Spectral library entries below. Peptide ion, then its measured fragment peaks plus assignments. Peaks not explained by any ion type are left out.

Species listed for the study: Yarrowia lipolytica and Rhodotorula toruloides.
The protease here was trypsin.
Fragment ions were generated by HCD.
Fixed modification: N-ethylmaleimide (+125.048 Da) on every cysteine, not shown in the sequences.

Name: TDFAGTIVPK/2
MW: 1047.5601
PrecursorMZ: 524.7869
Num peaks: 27
120.081 52 imm(F)
129.066 8 int AG
129.102 5 y1-H2O
147.113 7 y1
189.087 34 a2
191.118 10 int FA-CO
217.082 71 b2
219.113 9 int FA
226.155 7 y2-H2O
244.166 79 y2
254.150 10 int GTI-H2O
272.161 4 int GTI
343.235 13 y3
346.141 4 b3-H2O
364.151 32 b3
371.230 5 int GTIV
416.751 16 y8++
435.190 6 b4
456.319 4 y4
515.785 6 prec-H2O++
557.369 5 y5
614.388 79 y6
685.426 73 y7
688.330 7 b7-H2O
787.399 5 b8-H2O
832.493 100 y8
947.519 17 y9
Assignment confidence: 0.99

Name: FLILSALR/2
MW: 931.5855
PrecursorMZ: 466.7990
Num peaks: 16
120.080 49 imm(F)
175.118 9 y1
199.179 9 int LI-CO
227.175 5 int LI
233.164 69 a2
261.159 47 b2
271.176 4 y2-NH3
288.201 3 y2
336.725 2 y6++
359.240 4 y3
374.242 11 b3
446.272 38 y4
541.352 2 y5-H2O
559.355 64 y5
672.440 100 y6
785.525 8 y7
Assignment confidence: 0.99